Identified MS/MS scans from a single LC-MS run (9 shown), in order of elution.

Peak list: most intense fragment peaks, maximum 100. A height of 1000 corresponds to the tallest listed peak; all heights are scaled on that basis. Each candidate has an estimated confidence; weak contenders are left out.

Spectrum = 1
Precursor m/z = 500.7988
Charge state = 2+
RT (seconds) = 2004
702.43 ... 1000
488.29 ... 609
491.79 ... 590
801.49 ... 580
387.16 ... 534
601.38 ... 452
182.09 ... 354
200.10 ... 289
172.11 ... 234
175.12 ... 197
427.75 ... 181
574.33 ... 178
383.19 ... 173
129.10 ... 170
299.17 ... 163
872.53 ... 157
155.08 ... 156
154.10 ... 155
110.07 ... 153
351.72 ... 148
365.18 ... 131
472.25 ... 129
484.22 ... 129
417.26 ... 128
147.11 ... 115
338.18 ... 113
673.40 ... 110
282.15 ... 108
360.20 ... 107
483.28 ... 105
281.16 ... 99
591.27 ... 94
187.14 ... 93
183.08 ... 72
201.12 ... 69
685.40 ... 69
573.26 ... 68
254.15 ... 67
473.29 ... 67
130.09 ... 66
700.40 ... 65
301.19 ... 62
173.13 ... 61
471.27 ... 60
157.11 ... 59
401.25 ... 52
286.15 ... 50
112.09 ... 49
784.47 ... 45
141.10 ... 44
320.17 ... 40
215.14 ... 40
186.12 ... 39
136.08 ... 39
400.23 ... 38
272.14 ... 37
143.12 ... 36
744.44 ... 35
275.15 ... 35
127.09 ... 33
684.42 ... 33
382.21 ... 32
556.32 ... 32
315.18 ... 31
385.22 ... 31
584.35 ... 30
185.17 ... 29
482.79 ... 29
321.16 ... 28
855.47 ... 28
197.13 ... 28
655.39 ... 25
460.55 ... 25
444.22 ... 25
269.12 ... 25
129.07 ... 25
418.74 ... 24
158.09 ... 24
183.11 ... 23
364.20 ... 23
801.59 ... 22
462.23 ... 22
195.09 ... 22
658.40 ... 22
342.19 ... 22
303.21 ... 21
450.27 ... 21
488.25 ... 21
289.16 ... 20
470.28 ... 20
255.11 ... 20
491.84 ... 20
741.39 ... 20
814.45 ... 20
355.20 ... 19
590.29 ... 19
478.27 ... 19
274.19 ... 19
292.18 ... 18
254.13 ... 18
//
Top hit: QAVTLANRK
Confidence: very high, 99%
Modified residues: none | Elemental formula: C42H77N15O13 | Monoisotopic mass: 999.5825 Da | Taxon: Dehalobacter restrictus | Precursor neutral mass: 999.583 Da
Annotation: {"imm. R-NH3": 112.09, "y1-H2O": 129.10, "y1-NH3": 130.09, "y1": 147.11, "a2": 172.11, "internal-VT-CO": 173.13, "b2-H2O": 182.09, "b2-NH3": 183.08, "internal-VT-H2O": 183.11, "internal-TL-CO": 187.14, "internal-TL-H2O": 197.13, "b2": 200.10, "internal-VT": 201.12, "internal-TL": 215.14, "b3-H2O": 281.16, "b3-NH3": 282.15, "b3": 299.17, "y5++": 301.19, "y2": 303.21, "internal-ANR": 342.19, "y6++": 351.72, "b4-H2O": 382.21, "b4-NH3": 383.19, "y3-NH3": 400.23, "y7++": 401.25, "y3": 417.26, "b8-H2O++": 418.74, "b8++": 427.75, "y4-H2O": 470.28, "y4-NH3": 471.27, "y4": 488.29, "precursor-H2O++": 491.79, "y5": 601.38, "y6-H2O": 684.42, "y6-NH3": 685.40, "y6": 702.43, "y7-NH3": 784.47, "y7": 801.49, "y8": 872.53}

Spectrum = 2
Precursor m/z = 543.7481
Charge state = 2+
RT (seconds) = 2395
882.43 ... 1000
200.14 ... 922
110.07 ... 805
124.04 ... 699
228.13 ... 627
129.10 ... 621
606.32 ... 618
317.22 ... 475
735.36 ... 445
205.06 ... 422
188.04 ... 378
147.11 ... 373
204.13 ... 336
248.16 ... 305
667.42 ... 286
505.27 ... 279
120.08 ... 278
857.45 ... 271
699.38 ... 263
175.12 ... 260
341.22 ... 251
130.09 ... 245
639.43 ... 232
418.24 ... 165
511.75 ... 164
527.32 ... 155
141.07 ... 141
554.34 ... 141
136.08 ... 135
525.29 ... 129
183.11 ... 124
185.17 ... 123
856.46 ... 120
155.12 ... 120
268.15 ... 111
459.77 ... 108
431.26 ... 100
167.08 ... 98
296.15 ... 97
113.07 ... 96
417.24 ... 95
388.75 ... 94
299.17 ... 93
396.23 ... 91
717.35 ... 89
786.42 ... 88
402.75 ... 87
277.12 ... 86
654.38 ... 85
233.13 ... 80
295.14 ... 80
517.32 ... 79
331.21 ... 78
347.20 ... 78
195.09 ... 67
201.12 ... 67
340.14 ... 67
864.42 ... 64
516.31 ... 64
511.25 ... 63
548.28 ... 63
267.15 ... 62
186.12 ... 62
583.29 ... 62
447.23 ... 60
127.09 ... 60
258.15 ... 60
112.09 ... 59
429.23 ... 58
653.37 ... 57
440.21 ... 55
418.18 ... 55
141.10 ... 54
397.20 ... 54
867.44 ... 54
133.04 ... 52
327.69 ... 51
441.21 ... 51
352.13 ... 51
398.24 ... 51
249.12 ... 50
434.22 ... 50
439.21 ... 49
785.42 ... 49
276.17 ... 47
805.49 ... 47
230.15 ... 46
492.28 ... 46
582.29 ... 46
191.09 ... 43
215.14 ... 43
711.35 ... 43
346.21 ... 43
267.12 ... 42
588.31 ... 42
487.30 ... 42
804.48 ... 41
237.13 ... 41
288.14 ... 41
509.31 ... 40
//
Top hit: GM(ox)FETSAATR
Confidence: very high, 99%
Modified residues: oxidation on M2 | Elemental formula: C44H71N13O17S | Monoisotopic mass: 1085.4812 Da | Taxon: Dehalobacter restrictus | Precursor neutral mass: 1085.482 Da
Annotation: {"imm. R-NH3": 112.09, "imm. F": 120.08, "b2-CH4SO": 141.07, "y1": 175.12, "b2": 205.06, "y2": 276.17, "b3-CH4SO": 288.14, "y3": 347.20, "b3": 352.13, "y4": 418.24, "y5": 505.27, "precursor-CH4SO++": 511.75, "y6-H2O": 588.31, "y6": 606.32, "y7-H2O": 717.35, "y7": 735.36, "y8-H2O": 864.42, "y8": 882.43}

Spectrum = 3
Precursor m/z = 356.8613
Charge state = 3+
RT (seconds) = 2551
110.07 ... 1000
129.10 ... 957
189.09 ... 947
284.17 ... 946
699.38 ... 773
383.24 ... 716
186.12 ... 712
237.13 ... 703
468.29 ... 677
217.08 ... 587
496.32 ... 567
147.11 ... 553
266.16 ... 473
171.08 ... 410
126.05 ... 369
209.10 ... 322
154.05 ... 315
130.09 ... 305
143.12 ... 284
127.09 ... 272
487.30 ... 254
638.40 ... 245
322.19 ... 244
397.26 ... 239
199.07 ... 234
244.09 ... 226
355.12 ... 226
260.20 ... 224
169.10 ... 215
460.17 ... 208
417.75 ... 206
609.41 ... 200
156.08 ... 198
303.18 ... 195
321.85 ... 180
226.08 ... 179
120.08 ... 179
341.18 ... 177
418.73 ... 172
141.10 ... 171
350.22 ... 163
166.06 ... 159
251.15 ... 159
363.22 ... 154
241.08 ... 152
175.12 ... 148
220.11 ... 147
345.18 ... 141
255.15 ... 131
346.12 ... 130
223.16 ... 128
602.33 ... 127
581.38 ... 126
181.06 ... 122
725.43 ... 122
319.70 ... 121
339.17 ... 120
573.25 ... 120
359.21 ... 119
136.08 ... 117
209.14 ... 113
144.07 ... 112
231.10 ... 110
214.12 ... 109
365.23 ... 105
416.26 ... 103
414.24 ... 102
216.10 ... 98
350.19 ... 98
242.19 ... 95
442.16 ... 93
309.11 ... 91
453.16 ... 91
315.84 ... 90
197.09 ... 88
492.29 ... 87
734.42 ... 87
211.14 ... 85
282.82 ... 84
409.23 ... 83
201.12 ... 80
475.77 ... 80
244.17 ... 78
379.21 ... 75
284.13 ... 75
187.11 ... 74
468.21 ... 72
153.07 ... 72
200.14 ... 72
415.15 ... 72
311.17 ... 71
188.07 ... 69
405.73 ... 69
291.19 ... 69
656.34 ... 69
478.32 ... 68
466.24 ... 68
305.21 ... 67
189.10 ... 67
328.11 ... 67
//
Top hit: SEENLLVHK
Confidence: very high, 99%
Modified residues: none | Elemental formula: C46H77N13O16 | Monoisotopic mass: 1067.5611 Da | Taxon: Dehalobacter restrictus | Precursor neutral mass: 1067.562 Da
Annotation: {"imm. H": 110.07, "y1-H2O": 129.10, "y1-NH3": 130.09, "y1": 147.11, "a2": 189.09, "b2-H2O": 199.07, "b2": 217.08, "y2-H2O": 266.16, "y2": 284.17, "y5++": 305.21, "b3-H2O": 328.11, "b3": 346.12, "internal-LVH": 350.22, "y3-H2O": 365.23, "y3": 383.24, "y7-H2O++": 417.75, "b4-H2O": 442.16, "b4": 460.17, "y4-H2O": 478.32, "y4": 496.32, "b5": 573.25, "y5": 609.41}
Another precursor seems to contribute: NVESGIAHIK (3+, m/z 356.53): b2 214.12, y2 260.20, y3 397.26, y4 468.29, y5 581.38, y6 638.40, y7 725.43

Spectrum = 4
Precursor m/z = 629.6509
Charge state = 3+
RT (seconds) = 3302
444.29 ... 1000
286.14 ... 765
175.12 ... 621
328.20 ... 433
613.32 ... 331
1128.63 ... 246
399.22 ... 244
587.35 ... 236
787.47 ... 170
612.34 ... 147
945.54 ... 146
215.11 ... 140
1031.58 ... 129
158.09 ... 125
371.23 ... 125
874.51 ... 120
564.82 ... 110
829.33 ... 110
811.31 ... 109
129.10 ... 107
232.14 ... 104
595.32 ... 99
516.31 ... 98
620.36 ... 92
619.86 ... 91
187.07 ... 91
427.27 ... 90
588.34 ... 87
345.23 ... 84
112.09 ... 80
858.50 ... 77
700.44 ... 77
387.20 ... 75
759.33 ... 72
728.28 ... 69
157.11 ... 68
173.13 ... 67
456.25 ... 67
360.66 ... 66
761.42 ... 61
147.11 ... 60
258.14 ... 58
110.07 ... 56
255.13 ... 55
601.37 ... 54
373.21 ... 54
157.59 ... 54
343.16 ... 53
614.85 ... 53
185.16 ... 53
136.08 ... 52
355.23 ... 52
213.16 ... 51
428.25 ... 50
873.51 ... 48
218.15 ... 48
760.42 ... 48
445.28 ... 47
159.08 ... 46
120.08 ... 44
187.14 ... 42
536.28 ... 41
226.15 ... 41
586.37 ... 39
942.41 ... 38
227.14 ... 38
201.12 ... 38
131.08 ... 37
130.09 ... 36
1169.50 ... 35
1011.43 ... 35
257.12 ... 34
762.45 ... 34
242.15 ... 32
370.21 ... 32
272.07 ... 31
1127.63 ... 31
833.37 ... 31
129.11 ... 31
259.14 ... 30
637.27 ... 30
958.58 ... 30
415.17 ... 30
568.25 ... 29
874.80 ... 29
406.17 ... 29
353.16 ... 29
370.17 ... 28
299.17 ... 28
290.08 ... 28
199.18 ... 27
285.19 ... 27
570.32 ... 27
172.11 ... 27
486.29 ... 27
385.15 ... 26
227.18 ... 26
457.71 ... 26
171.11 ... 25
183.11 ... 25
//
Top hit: NTHGTGC(cam)TLSASIAANLAK
Confidence: very high, 99%
Modified residues: carbamidomethylation on C7 | Elemental formula: C77H131N25O28S | Monoisotopic mass: 1885.9316 Da | Taxon: Dehalobacter restrictus | Precursor neutral mass: 1885.931 Da
Annotation: {"imm. H": 110.07, "y1-H2O": 129.10, "y1-NH3": 130.09, "y1": 147.11, "y2-NH3": 201.12, "y2": 218.15, "b3": 353.16, "b8-H2O++": 406.17, "b8++": 415.17, "y4-H2O": 427.27, "y4-NH3": 428.25, "y4": 445.28, "y5": 516.31, "b6": 568.25, "y6-NH3": 570.32, "y6": 587.35, "y7": 700.44, "b7": 728.28, "y8": 787.47, "b8-H2O": 811.31, "b8": 829.33, "y9": 858.50, "b9": 942.41, "y10": 945.54, "b10-H2O": 1011.43, "b12-H2O": 1169.50}

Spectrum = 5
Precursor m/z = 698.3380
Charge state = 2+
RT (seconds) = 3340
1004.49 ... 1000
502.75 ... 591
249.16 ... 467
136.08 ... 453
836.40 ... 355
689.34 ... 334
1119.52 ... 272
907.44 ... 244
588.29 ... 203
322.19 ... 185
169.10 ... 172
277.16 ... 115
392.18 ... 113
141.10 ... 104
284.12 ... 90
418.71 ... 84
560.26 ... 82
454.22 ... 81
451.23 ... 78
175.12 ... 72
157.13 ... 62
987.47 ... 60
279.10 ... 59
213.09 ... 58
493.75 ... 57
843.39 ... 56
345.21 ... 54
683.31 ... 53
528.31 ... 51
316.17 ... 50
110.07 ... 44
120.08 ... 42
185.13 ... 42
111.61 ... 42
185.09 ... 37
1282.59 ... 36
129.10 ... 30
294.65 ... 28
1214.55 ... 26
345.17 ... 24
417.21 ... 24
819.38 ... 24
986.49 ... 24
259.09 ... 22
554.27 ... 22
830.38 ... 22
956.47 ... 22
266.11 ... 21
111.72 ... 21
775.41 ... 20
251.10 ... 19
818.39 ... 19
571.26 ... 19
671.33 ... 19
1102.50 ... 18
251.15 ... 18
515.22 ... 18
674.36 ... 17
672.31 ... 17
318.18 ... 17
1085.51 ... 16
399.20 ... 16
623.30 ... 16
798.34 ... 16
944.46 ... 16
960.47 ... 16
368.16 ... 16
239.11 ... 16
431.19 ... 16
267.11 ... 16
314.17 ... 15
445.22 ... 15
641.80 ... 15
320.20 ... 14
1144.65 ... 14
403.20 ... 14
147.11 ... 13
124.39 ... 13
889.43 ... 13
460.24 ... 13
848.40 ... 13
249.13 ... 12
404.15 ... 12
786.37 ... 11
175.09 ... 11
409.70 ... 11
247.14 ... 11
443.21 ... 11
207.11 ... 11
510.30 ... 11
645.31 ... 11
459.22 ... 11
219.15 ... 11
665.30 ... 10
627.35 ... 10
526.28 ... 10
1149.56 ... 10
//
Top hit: LYDPAFTHEFR
Confidence: very high, 99%
Modified residues: none | Elemental formula: C66H90N16O18 | Monoisotopic mass: 1394.6619 Da | Taxon: Dehalobacter restrictus | Precursor neutral mass: 1394.661 Da
Annotation: {"imm. H": 110.07, "imm. F": 120.08, "imm. Y": 136.08, "internal-PA-CO": 141.10, "internal-PA": 169.10, "y1": 175.12, "internal-DP-CO": 185.09, "internal-DP": 213.09, "internal-TH": 239.11, "internal-FT": 249.13, "a2": 249.16, "internal-YD-CO": 251.10, "internal-HE": 267.11, "b2": 277.16, "internal-YD": 279.10, "internal-DPA": 284.12, "internal-PAF": 316.17, "y2": 322.19, "y5++": 345.17, "internal-THE": 368.16, "b3": 392.18, "y6-H2O++": 409.70, "internal-PAFT": 417.21, "y6++": 418.71, "internal-DPAF": 431.19, "y7-H2O++": 445.22, "y3": 451.23, "y7++": 454.22, "y8-H2O++": 493.75, "y8++": 502.75, "internal-FTHE": 515.22, "internal-PAFTH": 554.27, "y4-NH3": 571.26, "y4": 588.29, "y10++": 641.80, "y5-H2O": 671.33, "y5-NH3": 672.31, "internal-PAFTHE": 683.31, "y5": 689.34, "y6-H2O": 818.39, "y6-NH3": 819.38, "y6": 836.40, "y7-H2O": 889.43, "y7": 907.44, "y8-H2O": 986.49, "y8-NH3": 987.47, "y8": 1004.49, "y9-NH3": 1102.50, "y9": 1119.52, "y10": 1282.59}

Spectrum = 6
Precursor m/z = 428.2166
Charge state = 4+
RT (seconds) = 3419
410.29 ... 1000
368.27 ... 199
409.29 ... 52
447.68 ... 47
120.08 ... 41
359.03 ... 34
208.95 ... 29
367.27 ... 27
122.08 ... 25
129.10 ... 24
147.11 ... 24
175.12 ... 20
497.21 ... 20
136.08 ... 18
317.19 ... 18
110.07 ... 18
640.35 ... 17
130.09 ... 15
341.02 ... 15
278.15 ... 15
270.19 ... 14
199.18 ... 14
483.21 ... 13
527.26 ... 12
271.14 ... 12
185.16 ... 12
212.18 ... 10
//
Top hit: NHGGFHEDVVNIIMK
Confidence: high, 90%
Modified residues: none | Elemental formula: C75H116N22O22S | Monoisotopic mass: 1708.8355 Da | Taxon: Dehalobacter restrictus | Precursor neutral mass: 1708.837 Da
Annotation: {"imm. H": 110.07, "imm. F": 120.08, "y1-H2O": 129.10, "y1-NH3": 130.09, "y1": 147.11, "y2": 278.15, "b8++": 447.68, "b9++": 497.21}

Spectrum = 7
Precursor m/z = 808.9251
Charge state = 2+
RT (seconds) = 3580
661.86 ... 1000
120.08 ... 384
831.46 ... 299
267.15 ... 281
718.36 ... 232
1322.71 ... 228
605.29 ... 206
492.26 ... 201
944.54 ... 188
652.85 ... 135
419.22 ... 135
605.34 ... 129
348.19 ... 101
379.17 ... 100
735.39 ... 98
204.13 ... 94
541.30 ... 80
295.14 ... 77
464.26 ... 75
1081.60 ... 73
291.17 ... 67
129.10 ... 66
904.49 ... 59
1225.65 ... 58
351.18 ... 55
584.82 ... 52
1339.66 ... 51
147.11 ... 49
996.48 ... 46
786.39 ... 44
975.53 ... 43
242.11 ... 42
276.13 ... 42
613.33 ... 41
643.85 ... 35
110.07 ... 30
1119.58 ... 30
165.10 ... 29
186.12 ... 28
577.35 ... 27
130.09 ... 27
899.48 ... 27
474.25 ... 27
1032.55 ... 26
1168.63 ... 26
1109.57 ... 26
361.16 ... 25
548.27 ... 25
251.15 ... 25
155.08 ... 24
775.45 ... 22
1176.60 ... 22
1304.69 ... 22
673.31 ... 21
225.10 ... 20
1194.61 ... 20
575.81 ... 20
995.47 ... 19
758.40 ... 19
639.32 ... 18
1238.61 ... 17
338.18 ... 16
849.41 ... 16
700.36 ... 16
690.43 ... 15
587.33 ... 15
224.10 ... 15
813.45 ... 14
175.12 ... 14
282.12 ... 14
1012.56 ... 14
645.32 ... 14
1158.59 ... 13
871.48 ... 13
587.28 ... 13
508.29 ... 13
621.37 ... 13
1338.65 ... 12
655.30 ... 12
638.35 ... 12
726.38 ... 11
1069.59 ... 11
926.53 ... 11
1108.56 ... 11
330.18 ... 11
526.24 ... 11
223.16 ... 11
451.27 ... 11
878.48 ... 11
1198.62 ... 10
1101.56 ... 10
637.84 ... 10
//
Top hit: FFPGSHLILGEAGSGK
Confidence: very high, 99%
Modified residues: none | Elemental formula: C75H113N19O21 | Monoisotopic mass: 1615.8358 Da | Taxon: Dehalobacter restrictus | Precursor neutral mass: 1615.836 Da
Annotation: {"imm. H": 110.07, "imm. F": 120.08, "y1-H2O": 129.10, "y1-NH3": 130.09, "y1": 147.11, "internal-PG": 155.08, "y2-H2O": 186.12, "y2": 204.13, "internal-HL-CO": 223.16, "internal-PGS-H2O": 224.10, "internal-SH": 225.10, "internal-PGS": 242.11, "internal-HL": 251.15, "a2": 267.15, "internal-GSH": 282.12, "y3": 291.17, "b2": 295.14, "y4-H2O": 330.18, "internal-SHL": 338.18, "y4": 348.19, "y8-NH3++": 351.18, "internal-PGSH": 379.17, "y5": 419.22, "internal-SHLI": 451.27, "y10-NH3++": 464.26, "internal-PGSHL": 492.26, "y11++": 541.30, "y6": 548.27, "y12-H2O++": 575.81, "y12++": 584.82, "y7-H2O": 587.28, "y7": 605.29, "internal-PGSHLI": 605.34, "y13++": 613.33, "a6": 645.32, "y14-H2O++": 652.85, "b6-H2O": 655.30, "y14++": 661.86, "b6": 673.31, "y8-H2O": 700.36, "y15-H2O++": 726.38, "y15++": 735.39, "a7": 758.40, "b7": 786.39, "y9-H2O": 813.45, "y9": 831.46, "a8": 871.48, "b8": 899.48, "y10-H2O": 926.53, "y10": 944.54, "b9": 1012.56, "b10": 1069.59, "y11": 1081.60, "y12": 1168.63, "b11": 1198.62, "y13": 1225.65, "y14-H2O": 1304.69, "y14": 1322.71}

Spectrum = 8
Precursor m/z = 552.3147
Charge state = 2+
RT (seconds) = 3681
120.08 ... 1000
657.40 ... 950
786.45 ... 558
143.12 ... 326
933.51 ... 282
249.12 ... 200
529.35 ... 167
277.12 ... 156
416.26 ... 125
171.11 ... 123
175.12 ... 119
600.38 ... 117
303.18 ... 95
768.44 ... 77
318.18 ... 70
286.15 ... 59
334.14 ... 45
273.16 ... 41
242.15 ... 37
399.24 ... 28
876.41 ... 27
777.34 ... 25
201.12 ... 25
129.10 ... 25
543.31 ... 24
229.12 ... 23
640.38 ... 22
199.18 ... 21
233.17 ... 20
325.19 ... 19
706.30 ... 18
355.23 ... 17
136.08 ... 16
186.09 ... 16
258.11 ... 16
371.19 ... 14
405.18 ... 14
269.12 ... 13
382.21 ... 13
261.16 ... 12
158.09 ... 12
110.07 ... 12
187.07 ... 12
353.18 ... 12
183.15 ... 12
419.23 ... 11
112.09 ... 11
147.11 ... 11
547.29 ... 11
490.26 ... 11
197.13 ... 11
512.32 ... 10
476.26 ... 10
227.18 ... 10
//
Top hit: GLFEGALIQR
Confidence: very high, 99%
Modified residues: none | Elemental formula: C50H82N14O14 | Monoisotopic mass: 1102.6135 Da | Taxon: Dehalobacter restrictus | Precursor neutral mass: 1102.615 Da
Annotation: {"imm. R-NH3": 112.09, "imm. F": 120.08, "a2": 143.12, "y1-NH3": 158.09, "b2": 171.11, "y1": 175.12, "internal-EG": 187.07, "internal-LI-CO": 199.18, "internal-LI": 227.18, "internal-LF-CO": 233.17, "internal-IQ": 242.15, "internal-FE-CO": 249.12, "internal-EGA": 258.11, "internal-LF": 261.16, "internal-FE": 277.12, "y2-NH3": 286.15, "y2": 303.18, "b3": 318.18, "internal-FEG": 334.14, "internal-LIQ": 355.23, "internal-EGAL": 371.19, "y3-NH3": 399.24, "internal-FEGA": 405.18, "y3": 416.26, "y4-NH3": 512.32, "y4": 529.35, "precursor-H2O++": 543.31, "y5": 600.38, "y6-NH3": 640.38, "y6": 657.40, "y7-H2O": 768.44, "y7": 786.45, "y8": 933.51}

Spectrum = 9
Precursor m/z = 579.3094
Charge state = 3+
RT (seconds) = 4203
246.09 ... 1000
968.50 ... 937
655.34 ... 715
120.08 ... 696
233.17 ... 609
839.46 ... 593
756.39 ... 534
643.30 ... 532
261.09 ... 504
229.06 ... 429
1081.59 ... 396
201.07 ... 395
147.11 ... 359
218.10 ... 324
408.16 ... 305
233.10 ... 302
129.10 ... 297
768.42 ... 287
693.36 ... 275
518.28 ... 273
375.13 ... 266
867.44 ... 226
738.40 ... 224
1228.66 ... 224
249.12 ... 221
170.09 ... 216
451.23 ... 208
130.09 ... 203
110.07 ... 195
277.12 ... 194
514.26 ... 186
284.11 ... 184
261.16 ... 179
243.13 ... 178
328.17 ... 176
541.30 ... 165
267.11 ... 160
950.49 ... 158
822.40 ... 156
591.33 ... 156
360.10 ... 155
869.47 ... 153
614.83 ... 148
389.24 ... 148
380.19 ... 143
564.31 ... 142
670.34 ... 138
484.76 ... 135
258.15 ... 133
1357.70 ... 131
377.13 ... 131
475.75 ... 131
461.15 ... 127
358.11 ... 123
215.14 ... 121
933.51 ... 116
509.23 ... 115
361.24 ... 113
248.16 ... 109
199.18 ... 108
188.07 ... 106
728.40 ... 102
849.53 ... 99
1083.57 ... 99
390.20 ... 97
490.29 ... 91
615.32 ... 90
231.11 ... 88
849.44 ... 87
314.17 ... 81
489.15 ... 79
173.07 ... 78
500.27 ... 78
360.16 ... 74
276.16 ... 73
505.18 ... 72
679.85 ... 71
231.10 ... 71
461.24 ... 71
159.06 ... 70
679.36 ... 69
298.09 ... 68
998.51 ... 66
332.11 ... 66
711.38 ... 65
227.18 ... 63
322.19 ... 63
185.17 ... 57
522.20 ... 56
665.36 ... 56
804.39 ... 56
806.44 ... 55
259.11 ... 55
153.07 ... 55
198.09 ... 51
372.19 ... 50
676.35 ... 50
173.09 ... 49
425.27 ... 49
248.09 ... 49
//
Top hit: ERIDELLEFTELTK
Confidence: very high, 99%
Modified residues: none | Elemental formula: C77H126N18O27 | Monoisotopic mass: 1734.9040 Da | Taxon: Dehalobacter restrictus | Precursor neutral mass: 1734.906 Da
Annotation: {"imm. F": 120.08, "y1-H2O": 129.10, "y1-NH3": 130.09, "y1": 147.11, "y2": 248.16, "b4-NH3++": 249.12, "y3": 361.24, "internal-LEF-H2O": 372.19, "internal-LEF": 390.20, "y4": 490.29, "b4": 514.26, "y5": 591.33, "b5": 643.30, "a6": 728.40, "y6": 738.40, "b6": 756.39, "y7-H2O": 849.44, "y7": 867.44, "b7": 869.47, "b8": 998.51}
Another precursor seems to contribute: MNMEFIEAIHELEK (3+, m/z 578.61): b2 246.09, y2 276.16, b3 377.13, y3 389.24, y4 518.28, y5 655.34, y6 768.42, y7 839.46, y8 968.50, y9 1081.59, y10 1228.66, y11 1357.70

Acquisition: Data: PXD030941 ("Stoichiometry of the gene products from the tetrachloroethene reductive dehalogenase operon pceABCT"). Sample source (organism): Dehalobacter restrictus. Enzyme used for proteolysis: trypsin. Spectra from Orbitrap Exploris 480, fragmentation method HCD.